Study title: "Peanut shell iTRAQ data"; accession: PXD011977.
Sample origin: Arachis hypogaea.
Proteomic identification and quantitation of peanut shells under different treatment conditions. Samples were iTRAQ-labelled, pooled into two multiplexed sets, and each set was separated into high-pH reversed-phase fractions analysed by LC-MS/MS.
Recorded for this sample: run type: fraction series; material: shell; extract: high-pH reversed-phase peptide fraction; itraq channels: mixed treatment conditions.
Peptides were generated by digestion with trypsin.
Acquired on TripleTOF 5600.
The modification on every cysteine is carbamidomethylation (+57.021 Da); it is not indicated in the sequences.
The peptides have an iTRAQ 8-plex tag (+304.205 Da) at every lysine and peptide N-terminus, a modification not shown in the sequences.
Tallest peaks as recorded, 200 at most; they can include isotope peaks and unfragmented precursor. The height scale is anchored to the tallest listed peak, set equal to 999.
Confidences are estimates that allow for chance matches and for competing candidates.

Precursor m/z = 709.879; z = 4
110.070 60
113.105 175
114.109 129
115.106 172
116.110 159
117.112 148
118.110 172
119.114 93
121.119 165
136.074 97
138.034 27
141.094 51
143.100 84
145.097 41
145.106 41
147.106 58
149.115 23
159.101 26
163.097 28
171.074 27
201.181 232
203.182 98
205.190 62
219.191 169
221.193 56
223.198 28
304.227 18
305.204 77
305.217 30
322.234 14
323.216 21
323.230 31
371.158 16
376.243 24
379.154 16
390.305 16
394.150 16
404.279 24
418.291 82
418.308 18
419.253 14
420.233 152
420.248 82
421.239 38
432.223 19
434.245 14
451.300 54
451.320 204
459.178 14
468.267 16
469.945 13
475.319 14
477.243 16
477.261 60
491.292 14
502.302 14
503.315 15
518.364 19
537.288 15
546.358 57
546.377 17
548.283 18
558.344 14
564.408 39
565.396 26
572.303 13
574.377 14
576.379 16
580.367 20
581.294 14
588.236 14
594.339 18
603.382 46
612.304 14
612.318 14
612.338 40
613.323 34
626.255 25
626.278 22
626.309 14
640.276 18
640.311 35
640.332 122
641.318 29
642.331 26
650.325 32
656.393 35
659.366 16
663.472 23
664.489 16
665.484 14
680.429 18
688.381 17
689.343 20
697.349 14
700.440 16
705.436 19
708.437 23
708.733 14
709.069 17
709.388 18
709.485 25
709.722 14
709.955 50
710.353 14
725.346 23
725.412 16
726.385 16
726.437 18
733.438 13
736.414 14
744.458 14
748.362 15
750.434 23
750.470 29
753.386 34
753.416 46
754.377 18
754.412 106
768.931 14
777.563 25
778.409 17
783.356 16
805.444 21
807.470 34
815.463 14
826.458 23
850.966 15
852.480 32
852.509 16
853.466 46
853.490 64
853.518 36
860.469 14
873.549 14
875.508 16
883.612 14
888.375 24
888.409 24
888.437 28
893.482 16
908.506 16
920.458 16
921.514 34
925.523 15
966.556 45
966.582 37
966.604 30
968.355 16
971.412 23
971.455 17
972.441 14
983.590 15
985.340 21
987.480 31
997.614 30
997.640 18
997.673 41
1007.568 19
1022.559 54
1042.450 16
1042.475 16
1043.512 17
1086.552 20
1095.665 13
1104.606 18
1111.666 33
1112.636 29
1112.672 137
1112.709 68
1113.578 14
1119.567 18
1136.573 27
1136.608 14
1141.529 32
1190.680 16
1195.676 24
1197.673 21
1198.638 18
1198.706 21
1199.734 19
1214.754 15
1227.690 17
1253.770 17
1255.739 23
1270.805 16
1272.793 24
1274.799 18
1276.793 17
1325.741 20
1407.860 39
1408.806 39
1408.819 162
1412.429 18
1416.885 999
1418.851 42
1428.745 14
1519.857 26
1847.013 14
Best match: IQGFGNTNYEPPSEDKK, probability 0.99
Chemical formula: C105[13C]21H198N31[15N]3O39 | Monoisotopic mass: 2835.5171 Da | Observed mass: 2835.487 Da | Order not fixed by the main ion series: I1-Q2, F4-G5, Y9-E10, P12-D15
Identified fragments: 113.105 (reporter), 114.109 (reporter), 115.106 (reporter), 116.110 (reporter), 117.112 (reporter), 118.110 (reporter), 119.114 (reporter), 121.119 (reporter), 136.074 (imm. Y), 390.305 (a1), 451.320 (y1), 518.364 (a2), 546.358 (b2), 603.382 (b3), 656.393 (y6++), 807.470 (b5), 850.966 (y9++), 883.612 (y2), 921.514 (b6), 1022.559 (b7), 1119.567 (b8-NH3), 1136.608 (b8), 1408.819 (y7), 1519.857 (y8-H2O)